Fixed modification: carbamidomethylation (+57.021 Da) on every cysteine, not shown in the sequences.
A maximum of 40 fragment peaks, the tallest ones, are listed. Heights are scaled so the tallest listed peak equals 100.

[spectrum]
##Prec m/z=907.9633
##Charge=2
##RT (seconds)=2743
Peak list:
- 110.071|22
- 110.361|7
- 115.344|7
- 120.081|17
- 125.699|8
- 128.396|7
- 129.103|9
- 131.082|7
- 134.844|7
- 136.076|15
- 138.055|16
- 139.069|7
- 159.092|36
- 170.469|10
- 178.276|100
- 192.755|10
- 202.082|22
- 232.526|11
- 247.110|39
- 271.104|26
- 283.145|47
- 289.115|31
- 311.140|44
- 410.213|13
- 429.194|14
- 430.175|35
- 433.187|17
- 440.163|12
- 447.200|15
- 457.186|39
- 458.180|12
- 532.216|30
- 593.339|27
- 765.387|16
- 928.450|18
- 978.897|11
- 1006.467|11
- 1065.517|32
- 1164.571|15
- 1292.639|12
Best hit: YFVLQVHYGDISAFR (confidence 0.99)
Formula: C87H123N21O22
Calculated mass: 1813.9152 Da
Error: -1.7 ppm
Backbone bonds with an ion: 8 of 14
Protein match: Peptidyl-glycine alpha-amidating monooxygenase (PAM, P19021)
Protein's organism: Homo sapiens
Measured neutral mass: 1813.912 Da
Peaks accounted for: a2+ = 283.15; b2+ = 311.14; y9+ = 1065.52; y5+ = 593.34; imm(H) = 110.07; y8+ = 928.45; imm(F) = 120.08; y7+ = 765.39; y10+ = 1164.57; imm(Y) = 136.08; b3+ = 410.21; y11+ = 1292.64

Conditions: The sample comes from Homo sapiens. Sample conditions: material: conditioned medium; strain: follower subpopulation. Cleavage enzyme: trypsin. Fragmentation was carried out by HCD, with Thermo Orbitrap Fusion Lumos Tribrid as the instrument.